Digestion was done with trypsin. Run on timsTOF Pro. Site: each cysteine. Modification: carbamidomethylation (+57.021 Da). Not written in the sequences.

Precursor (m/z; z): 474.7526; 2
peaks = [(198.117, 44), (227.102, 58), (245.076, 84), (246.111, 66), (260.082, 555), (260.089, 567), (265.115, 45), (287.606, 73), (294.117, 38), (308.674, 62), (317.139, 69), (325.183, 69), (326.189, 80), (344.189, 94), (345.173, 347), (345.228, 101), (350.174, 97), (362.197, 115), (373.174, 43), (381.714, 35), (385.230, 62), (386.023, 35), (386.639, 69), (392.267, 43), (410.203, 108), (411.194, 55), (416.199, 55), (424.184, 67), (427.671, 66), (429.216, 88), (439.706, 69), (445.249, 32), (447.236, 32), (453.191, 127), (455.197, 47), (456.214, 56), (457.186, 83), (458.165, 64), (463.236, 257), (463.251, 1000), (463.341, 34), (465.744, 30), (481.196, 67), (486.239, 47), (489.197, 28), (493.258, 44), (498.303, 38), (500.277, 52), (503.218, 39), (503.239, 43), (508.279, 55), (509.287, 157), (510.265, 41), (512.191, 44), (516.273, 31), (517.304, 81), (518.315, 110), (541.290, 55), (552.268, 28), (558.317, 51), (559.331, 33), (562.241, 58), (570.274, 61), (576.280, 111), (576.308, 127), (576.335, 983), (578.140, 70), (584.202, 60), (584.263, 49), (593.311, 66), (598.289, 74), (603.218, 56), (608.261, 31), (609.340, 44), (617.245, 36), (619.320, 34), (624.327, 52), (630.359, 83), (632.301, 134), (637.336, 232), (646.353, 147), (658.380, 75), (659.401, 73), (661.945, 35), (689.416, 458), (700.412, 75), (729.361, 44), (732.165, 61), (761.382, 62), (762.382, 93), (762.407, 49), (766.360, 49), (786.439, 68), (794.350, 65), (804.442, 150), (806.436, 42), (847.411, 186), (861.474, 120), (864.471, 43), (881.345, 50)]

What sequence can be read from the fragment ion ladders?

The precursor has m/z 474.7526 and charge 2+, which gives a neutral mass of 947.491 Da.

The y ions, taken from the C-terminus, build up from water plus a proton (19.018):
y(n) 362.197: +343.179 = a gap (residues unknown)
y(n) 463.251: +101.054 = T
y(n) 576.335: +113.084 = L/I
y(n) 689.416: +113.081 = L/I
y(n) 804.442: +115.026 = D
y(n) 861.474: +57.032 = G
Intact peptide (MH+) less the final y ion: 87.02 = S

Start at 1.007 (a proton) and follow the b series from the N-terminus:
b(n) 260.089: +259.082 = tentatively C(+57.02) + V, or M + Q, order unknown
b(n) 373.174: +113.085 = L/I

Together the steps give SGDLLT<gap 343.179>, with each open stretch written as its mass. Read L as L or I.

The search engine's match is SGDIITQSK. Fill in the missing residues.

Gap 343.179 -> QSK (343.186)
Its calculated mass is 947.492 Da, and the precursor gives 947.491.

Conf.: 99%
Interpreted peaks: b3+ (260.089), y3-H2O+ (344.189), y3-NH3+ (345.173), y3+ (362.197), b4+ (373.174), y4-H2O+ (445.249), y4+ (463.251), precursor-H2O++ (465.744), y5-H2O+ (558.317), y5+ (576.335), y6+ (689.416), y7-H2O+ (786.439), y7+ (804.442), y8+ (861.474)